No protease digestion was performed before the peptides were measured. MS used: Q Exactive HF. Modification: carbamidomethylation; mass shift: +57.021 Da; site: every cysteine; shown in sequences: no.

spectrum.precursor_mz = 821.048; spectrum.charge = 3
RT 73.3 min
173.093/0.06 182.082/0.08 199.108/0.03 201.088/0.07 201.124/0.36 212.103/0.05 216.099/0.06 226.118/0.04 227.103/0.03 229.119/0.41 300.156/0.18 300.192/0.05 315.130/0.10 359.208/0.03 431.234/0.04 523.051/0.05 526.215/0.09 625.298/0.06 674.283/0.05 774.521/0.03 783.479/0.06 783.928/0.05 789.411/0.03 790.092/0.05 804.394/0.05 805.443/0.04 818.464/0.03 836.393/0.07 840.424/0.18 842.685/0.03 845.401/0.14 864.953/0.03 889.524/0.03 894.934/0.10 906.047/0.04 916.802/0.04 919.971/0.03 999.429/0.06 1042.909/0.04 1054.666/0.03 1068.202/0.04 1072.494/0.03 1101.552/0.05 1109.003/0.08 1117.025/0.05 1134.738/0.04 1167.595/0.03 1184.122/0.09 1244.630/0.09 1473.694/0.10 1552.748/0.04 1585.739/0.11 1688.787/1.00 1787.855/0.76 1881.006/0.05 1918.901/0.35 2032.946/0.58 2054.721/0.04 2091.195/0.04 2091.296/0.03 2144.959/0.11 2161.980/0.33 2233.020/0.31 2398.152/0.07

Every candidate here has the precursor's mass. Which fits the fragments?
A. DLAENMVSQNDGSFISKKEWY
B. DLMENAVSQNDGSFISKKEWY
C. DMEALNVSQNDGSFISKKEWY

It's A: DLAENMVSQNDGSFISKKEWY. Matched b and y fragment ions: 15 for A, 11 for B and 8 for C.

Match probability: 99%
Annotated peaks: 1688.787 (y14), 1787.855 (y15), 2032.946 (y17), 229.119 (b2), 201.124 (a2), 1918.901 (y16), 2161.980 (y18), 2233.020 (y19), 840.424 (y6), 300.156 (b3), 2144.959 (y18-17), 315.130 (AEN internal), 1473.694 (y12), 526.215 (b5-17), 1244.630 (y10), 182.082 (y1), 836.393 (y14-17^2+), 201.088 (AE internal), 625.298 (y4), 173.093 (AE-28 internal), 216.099 (SQ internal), 1117.025 (y19^2+), 674.283 (b6), 1072.494 (y18-18^2+)